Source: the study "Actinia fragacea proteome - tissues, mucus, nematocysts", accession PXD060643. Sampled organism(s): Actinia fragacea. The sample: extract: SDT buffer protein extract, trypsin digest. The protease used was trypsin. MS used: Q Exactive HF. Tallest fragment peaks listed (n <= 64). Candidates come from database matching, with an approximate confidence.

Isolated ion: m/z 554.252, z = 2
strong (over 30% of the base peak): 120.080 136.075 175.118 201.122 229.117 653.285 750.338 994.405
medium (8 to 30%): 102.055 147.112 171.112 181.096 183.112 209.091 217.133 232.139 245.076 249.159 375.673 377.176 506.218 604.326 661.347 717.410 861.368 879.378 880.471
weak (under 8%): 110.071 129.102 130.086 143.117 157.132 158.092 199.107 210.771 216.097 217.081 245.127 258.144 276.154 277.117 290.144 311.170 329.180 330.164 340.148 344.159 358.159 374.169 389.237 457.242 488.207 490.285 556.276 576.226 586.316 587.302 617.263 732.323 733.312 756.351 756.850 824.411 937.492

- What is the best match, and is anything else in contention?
  IDEPFESDR
Assignment confidence: 99%
Close rivals: none in contention

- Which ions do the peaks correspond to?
  175.118,y1
290.144,y2
377.176,y3
506.218,y4
653.285,y5
750.338,y6
375.673,y6^2
879.378,y7
994.405,y8
229.117,b2
358.159,b3
158.092,y1-NH3
488.207,y4-H2O
732.323,y6-H2O
733.312,y6-NH3
861.368,y7-H2O
340.148,b3-H2O
201.122,a2
330.164,a3
217.081,internal-ES
217.133,internal-PF-CO
245.076,internal-DE
245.127,internal-PF
277.117,internal-FE
374.169,internal-EPF
576.226,internal-PFESD
102.055,imm. E
120.080,imm. F